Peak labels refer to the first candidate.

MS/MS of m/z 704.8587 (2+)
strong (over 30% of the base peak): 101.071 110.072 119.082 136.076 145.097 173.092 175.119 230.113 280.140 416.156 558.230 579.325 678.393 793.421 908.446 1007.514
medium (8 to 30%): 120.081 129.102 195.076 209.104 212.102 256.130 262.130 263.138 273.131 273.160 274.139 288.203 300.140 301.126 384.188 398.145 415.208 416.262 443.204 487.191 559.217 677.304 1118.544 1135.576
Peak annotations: 908.446 (y_7) | 1007.514 (y_8) | 230.113 (internal TQ) | 173.092 (b_2) | 145.097 (a_2) | 678.393 (y_5) | 793.421 (y_6) | 579.325 (y_4) | 175.119 (y_1) | 136.076 (Y immonium) | 101.071 (Q immonium) | 288.203 (y_2) | 212.102 (internal TQ-H2O) | 256.130 (b_3-H2O) | 384.188 (b_4-H2O) | 1118.544 (y_9-NH3) | 416.262 (y_3) | 274.139 (b_3) | 1135.576 (y_9) | 263.138 (internal VY)
Best match: TATQVDDVYQIR
Estimated probability: 99%
PTMs: none | Precursor error: +2.4 ppm | Intensity explained: 59% | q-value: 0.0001 | Protein: Coatomer subunit beta (NCU04404, Q7RZ70) | Position in protein: 674-685 | Organism: Neurospora crassa

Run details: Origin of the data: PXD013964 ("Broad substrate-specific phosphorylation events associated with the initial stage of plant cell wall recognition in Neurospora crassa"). Sampled organism(s): Neurospora crassa. Sample details: strain: FGSC 2489; genotype: wild type; medium: Vogel's salts, pre-grown on 2% sucrose; treatment: glucomannodextrins; dose: 2 mM; time: 2 minute. Proteolytic enzyme: trypsin. Run on Q Exactive.